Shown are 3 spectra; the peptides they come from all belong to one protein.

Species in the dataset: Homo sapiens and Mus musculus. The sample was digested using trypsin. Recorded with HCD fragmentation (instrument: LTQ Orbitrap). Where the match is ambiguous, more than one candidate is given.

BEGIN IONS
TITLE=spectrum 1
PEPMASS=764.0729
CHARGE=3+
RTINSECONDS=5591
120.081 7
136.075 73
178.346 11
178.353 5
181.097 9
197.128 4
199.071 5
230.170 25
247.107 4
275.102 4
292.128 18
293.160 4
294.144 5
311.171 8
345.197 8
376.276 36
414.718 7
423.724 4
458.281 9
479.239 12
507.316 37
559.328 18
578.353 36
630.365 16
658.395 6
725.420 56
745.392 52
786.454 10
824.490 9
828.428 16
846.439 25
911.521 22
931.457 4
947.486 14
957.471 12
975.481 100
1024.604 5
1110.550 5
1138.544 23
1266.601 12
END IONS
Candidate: (tmt)-DLTADTEYQISVFAMK(tmt)
Probability correct: 99%
Other contenders: -
Assignments:
y1: 376.28
y2: 507.32
y3: 578.35
y4: 725.42
y5: 824.49
y6: 911.52
y7: 1024.60
b1: 345.20
b2: 458.28
b3: 559.33
b4: 630.37
b5: 745.39
b6: 846.44
b7: 975.48
b8: 1138.54
b9: 1266.60
b6-H2O: 828.43
b7-H2O: 957.47
a7: 947.49
a8: 1110.55
internal YQ: 292.13
imm(F): 120.08
imm(Y): 136.08
intact tag: 230.17

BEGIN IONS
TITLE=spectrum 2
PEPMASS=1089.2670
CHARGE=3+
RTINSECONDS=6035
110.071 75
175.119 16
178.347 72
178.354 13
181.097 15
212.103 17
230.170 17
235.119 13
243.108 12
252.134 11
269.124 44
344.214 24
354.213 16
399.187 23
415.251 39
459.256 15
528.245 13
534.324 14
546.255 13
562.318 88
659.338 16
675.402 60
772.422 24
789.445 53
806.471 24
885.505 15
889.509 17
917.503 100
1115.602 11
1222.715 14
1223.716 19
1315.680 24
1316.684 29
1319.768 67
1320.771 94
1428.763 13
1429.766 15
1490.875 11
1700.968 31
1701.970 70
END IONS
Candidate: (tmt)-NAFINQPTAELHPNGLPPSYTIILLFR
Probability correct: 99%
Other contenders: -
Assignments:
y1: 175.12
y10: 1222.72
y11: 1319.77
y15: 1700.97
b1: 344.21
b2: 415.25
b3: 562.32
b4: 675.40
b5: 789.45
b6: 917.50
b8: 1115.60
b10: 1315.68
b11: 1428.76
b5-NH3: 772.42
a3: 534.32
a6: 889.51
internal PN: 212.10
internal HP: 235.12
internal NQ: 243.11
internal PNG: 269.12
internal PTAE: 399.19
internal PPSYT: 546.26
internal PPSYTI: 659.34
imm(H): 110.07
intact tag: 230.17
y10 isotope: 1223.72
b10 isotope: 1316.68
y11 isotope: 1320.77
b11 isotope: 1429.77

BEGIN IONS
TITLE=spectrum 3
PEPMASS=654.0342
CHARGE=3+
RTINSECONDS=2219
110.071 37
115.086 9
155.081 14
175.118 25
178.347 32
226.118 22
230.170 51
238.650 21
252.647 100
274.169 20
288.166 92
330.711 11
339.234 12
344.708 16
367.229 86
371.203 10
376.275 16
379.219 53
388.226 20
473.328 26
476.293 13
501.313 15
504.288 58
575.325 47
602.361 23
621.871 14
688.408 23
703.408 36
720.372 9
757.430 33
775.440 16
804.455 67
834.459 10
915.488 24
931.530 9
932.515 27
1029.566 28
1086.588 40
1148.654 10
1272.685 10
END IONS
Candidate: (tmt)-HHALSVGPQTTTLNVR
Probability correct: 99%
Other contenders: -
Assignments:
y1: 175.12
y3: 388.23
y4: 501.31
y5: 602.36
y6: 703.41
y7: 804.46
y8: 932.52
y9: 1029.57
y10: 1086.59
y12: 1272.69
b1: 367.23
b2: 504.29
b2^2: 252.65
b3: 575.33
b3^2: 288.17
b4: 688.41
b4^2: 344.71
b5: 775.44
b7: 931.53
y3-NH3: 371.20
y8-NH3: 915.49
b5-H2O: 757.43
b5-H2O^2: 379.22
a1: 339.23
a2: 476.29
internal GP: 155.08
internal PQ: 226.12
imm(H): 110.07
intact tag: 230.17

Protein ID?
Collagen alpha-1(XII) chain (Col12a1, Q60847, Mus musculus).